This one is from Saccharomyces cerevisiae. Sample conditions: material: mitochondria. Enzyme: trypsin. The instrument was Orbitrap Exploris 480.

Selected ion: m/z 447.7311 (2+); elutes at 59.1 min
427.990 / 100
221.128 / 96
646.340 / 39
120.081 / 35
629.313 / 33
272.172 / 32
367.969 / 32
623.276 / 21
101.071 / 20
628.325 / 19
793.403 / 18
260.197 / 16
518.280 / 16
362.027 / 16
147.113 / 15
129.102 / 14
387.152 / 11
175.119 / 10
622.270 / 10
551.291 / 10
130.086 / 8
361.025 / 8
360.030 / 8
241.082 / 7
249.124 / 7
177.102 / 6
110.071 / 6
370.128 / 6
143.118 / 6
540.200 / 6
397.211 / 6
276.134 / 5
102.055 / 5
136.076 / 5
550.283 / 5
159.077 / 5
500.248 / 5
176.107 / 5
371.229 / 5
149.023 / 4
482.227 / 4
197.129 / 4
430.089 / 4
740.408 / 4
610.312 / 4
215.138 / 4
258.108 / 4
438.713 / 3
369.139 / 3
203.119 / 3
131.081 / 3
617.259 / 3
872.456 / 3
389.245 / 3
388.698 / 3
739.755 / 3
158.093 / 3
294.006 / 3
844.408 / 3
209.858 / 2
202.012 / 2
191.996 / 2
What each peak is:
101.071  Imm-Q
102.055  Imm-E
120.081  Imm-F
129.102  y1-18
130.086  y1-17
147.113  y1
221.128  a2
249.124  b2
258.108  internal-QE
260.197  y2
276.134  internal-FQ
369.139  internal-QEE-18
371.229  y3-18
387.152  internal-QEE
388.698  y6-17^2
389.245  y3
397.211  y6^2
518.280  y4
617.259  b5-18
628.325  y5-18
629.313  y5-17
646.340  y5
793.403  y6
Leading candidate: TFQEELK
Match probability: 99%
Modifications: none
Chemical formula: C40H63N9O14
Theoretical neutral mass: 893.4494 Da
Precursor error: -2.0 ppm
Share of listed intensity explained: 51%
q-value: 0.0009
From protein: Mitochondrial translation factor ATP22 (ATP22, P50273)
Protein's organism: Saccharomyces cerevisiae
Measured neutral mass: 893.448 Da
Order not shown by the fragments: none